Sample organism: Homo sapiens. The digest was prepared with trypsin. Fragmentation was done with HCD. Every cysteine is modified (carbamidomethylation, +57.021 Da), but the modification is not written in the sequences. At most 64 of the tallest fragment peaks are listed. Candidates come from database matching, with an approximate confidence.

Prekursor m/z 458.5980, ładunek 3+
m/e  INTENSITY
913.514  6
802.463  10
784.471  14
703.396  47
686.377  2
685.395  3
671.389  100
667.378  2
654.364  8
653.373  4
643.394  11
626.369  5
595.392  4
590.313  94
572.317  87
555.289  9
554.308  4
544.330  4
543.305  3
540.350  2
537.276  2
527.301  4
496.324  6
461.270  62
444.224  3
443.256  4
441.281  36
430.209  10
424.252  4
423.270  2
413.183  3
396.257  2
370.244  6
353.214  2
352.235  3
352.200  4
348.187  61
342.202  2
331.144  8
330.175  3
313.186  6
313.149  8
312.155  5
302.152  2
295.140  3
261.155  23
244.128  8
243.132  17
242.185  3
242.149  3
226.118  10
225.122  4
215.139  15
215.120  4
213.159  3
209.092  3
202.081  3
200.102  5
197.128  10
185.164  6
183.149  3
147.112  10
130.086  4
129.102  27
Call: KLQAMVIEISNK 0.99
Molecular formula: C60H108N16O18S | Calculated mass: 1372.7748 Da | Precursor error: -1.9 ppm | Explained intensity: 90% | Cleavages seen: 10 of 11 | Protein's organism: Homo sapiens | Measured neutral mass: 1372.772 Da | Stretches of unproven order: K1-L2
Explained peaks:
129.102 y1-H2O
130.086 y1-NH3
147.112 y1
185.164 internal VI-CO
200.102 internal QA
202.081 internal SN
213.159 internal VI
215.139 internal IE-CO
225.122 internal IE-H2O
242.149 internal LQ
242.185 b2
243.132 internal IE
244.128 y2-NH3
261.155 y2
302.152 internal AMV
313.186 internal LQA
330.175 y3-H2O
331.144 internal QAM
342.202 internal VIE
348.187 y3
352.200 y6^2
352.235 b3-H2O
353.214 b3-NH3
370.244 b3
423.270 b4-H2O
424.252 b4-NH3
430.209 internal QAMV
441.281 b4
443.256 y4-H2O
444.224 internal LQAM
461.270 y4
554.308 b5-H2O
555.289 b5-NH3
572.317 b5
590.313 y5
643.394 a6
653.373 b6-H2O
654.364 b6-NH3
671.389 b6
686.377 y6-NH3
703.396 y6
784.471 b7
802.463 y7
913.514 b8